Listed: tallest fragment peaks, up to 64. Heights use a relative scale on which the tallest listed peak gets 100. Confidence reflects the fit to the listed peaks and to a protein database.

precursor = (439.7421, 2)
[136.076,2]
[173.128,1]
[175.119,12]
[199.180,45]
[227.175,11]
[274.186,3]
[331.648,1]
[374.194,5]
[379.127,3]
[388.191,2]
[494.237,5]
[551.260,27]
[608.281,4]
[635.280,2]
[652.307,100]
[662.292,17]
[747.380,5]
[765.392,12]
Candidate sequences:
1. LLTGGM[Dioxidation]VR (confidence 85%)
Chemical formula: C36H67N11O12S | Error: +0.6 ppm | Explained intensity: 89% | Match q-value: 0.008 | Measured neutral mass: 877.470 Da | Residues whose order the peaks leave open: G5-M6
Peak labels: 175.119 -> y1+ +R, 274.186 -> y2+ +V, 494.237 -> y4+ +GM[Dioxidation], 551.260 -> y5+ +G, 652.307 -> y6+ +T, 765.392 -> y7+ +L, 227.175 -> b2+ +LL, 635.280 -> y6-NH3+, 747.380 -> y7-H2O+, 374.194 -> y7-H2O++, 199.180 -> a2+, 379.127 -> TGGM[Dioxidation] internal

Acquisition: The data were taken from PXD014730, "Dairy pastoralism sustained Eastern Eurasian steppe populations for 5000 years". Recorded for this sample: organism: Homo sapiens (ancient); material: dental calculus; extract: demineralized, SP3 protein extraction. Enzyme: trypsin. MS/MS acquired on Q Exactive.